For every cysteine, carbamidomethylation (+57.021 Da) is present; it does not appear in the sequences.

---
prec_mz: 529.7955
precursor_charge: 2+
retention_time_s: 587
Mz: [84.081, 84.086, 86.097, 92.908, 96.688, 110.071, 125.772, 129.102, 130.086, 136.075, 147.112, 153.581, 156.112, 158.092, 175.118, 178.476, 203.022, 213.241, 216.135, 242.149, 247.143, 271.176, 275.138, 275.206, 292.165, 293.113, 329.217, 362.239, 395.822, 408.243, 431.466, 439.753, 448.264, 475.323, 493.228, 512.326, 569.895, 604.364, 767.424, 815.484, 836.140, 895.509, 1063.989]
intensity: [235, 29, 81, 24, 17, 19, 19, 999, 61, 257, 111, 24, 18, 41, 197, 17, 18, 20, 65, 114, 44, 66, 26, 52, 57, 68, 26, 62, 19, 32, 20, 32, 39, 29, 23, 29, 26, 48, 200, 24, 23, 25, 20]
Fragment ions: 147.112 y1, 275.206 y2, 362.239 y3, 475.323 y4, 604.364 y5, 767.424 y6, 448.264 y7++, 292.165 b2, 129.102 y1-H2O, 130.086 y1-NH3, 439.753 y7-NH3++, 275.138 b2-NH3, 329.217 internal LSK, 493.228 internal YELS, 84.081 immonium K-NH3, 86.097 immonium L/I, 136.075 immonium Y
What it could be:
1) YKYELSKK (99%)
Mods: none | Formula: C50H79N11O14 | Calculated monoisotopic mass: 1057.5808 Da | Intensity explained: 70% | Protein match: Translation initiation factor IF-3 (infC, A0A0K2G714) | Residues: 59-66 | Neutral mass: 1057.576 Da | Residues the ladder does not order: none

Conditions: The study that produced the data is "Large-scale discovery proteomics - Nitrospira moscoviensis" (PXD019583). Biological source: Nitrospira moscoviensis. Conditions of this sample: run type: fraction series; strain: M-1; genome: NZ_CP011801.1; material: cells; medium: NOB mineral salts medium with nitrite; setting: membrane bioreactor, steady state; extract: soluble protein fraction, high pH reversed-phase fractionated; fraction: high pH fraction 3. Enzyme: trypsin. Mass spectrometer used: Q Exactive.